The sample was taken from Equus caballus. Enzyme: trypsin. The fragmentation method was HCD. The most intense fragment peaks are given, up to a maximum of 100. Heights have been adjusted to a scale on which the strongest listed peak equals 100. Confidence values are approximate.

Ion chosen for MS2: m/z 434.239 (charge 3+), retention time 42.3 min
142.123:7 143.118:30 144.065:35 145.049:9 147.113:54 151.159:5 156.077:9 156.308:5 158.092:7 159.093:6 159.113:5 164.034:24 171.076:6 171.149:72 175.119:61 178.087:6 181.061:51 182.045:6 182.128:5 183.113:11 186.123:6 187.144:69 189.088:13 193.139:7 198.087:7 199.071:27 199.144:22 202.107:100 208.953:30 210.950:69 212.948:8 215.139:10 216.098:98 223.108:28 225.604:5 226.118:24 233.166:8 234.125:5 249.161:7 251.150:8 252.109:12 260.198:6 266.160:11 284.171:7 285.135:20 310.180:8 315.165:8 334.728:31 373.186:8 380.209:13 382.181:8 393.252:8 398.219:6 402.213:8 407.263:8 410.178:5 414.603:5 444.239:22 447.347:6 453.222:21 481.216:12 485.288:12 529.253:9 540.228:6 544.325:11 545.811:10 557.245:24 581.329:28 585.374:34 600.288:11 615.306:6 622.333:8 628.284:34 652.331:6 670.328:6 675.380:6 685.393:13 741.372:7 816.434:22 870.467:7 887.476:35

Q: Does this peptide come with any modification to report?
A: No.

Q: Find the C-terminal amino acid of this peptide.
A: Lysine, K.

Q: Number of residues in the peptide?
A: The peptide has 12 residues.

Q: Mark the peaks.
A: 147.11 is y1+ +K, 260.20 is y2+ +I, 407.26 is y3+ +F, 544.33 is y4+ +H, 380.21 is y6++ +TN, 816.43 is y7+ +G, 887.48 is y8+ +A, 444.24 is y8++, 216.10 is b2+ +SQ, 315.17 is b3+ +V, 198.09 is b2-H2O+, 199.07 is b2-NH3+, 398.22 is int. HFI, 410.18 is int. GTNH

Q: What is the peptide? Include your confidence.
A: SQVVAGTNHFIK (99%)

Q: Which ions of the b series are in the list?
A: b2 and b3.

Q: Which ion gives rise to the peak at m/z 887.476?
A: m/z 887.476 = y8+; the last 8 residues (AGTNHFIK), charge 1+.